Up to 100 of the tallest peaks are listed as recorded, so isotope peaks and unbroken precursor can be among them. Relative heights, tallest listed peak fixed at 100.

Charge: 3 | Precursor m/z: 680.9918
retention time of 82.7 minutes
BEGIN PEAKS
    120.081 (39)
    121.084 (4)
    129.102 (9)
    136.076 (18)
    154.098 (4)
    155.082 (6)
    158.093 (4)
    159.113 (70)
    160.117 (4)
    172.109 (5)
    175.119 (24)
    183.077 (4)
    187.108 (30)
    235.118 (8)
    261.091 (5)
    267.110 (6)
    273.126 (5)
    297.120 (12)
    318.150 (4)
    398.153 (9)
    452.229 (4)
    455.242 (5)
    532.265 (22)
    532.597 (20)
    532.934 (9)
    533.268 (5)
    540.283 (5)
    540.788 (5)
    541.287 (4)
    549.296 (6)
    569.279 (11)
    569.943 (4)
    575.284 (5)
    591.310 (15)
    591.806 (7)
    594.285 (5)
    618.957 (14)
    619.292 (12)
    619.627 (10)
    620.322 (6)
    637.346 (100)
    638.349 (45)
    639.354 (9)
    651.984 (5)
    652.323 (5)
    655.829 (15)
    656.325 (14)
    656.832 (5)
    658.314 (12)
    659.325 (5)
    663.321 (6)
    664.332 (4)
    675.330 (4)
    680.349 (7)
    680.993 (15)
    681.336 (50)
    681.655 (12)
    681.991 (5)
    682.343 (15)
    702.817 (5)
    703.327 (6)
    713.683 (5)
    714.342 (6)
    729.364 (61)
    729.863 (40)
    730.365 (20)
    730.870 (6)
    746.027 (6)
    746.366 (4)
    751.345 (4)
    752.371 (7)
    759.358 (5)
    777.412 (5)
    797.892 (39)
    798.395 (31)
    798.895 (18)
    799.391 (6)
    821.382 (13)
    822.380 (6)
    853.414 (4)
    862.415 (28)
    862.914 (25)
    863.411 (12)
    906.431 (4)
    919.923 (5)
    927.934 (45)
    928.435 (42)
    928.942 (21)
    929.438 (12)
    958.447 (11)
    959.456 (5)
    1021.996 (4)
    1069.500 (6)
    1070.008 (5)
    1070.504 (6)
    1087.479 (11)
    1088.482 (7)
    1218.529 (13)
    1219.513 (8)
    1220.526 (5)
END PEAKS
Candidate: SVMEHFETATRDPAFFR
Probability correct: 99%
Molecular formula: C91H133N25O27S | Calculated mass: 2039.9523 Da | Precursor mass error: +0.6 ppm | Share of listed intensity explained: 68% | Observed mass: 2039.954 Da
Peak assignments: 175.119 y(1) | 637.346 y(5) | 752.371 y(6) | 591.310 y(10)^2+ | 655.829 y(11)^2+ | 729.364 y(12)^2+ | 797.892 y(13)^2+ | 862.415 y(14)^2+ | 927.934 y(15)^2+ | 618.957 y(15)^3+ | 651.984 y(16)^3+ | 187.108 b(2) | 318.150 b(3) | 702.817 b(12)^2+ | 751.345 b(13)^2+ | 158.093 y(1)-NH3 | 452.229 y(3)-NH3 | 620.322 y(5)-NH3 | 532.265 y(9)-NH3^2+ | 853.414 y(14)-H2O^2+ | 159.113 a(2) | 680.993 prec^3+ | 261.091 internal ME | 267.110 internal EH | 398.153 internal MEH | 120.081 imm F | 121.084 imm F M+1 | 160.117 a(2) M+1 | 591.806 y(10)^2+ M+1 | 619.292 y(15)^3+ M+1 | 619.627 y(15)^3+ M+2 | 638.349 y(5) M+1 | 639.354 y(5) M+2 | 652.323 y(16)^3+ M+1 | 729.863 y(12)^2+ M+1 | 730.365 y(12)^2+ M+2 | 730.870 y(12)^2+ M+3 | 798.395 y(13)^2+ M+1 | 798.895 y(13)^2+ M+2 | 799.391 y(13)^2+ M+3 | 862.914 y(14)^2+ M+1 | 863.411 y(14)^2+ M+2 | 928.435 y(15)^2+ M+1 | 928.942 y(15)^2+ M+2 | 929.438 y(15)^2+ M+3

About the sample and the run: Proteins were proteolysed with trypsin. Analysis was carried out on Q Exactive HF.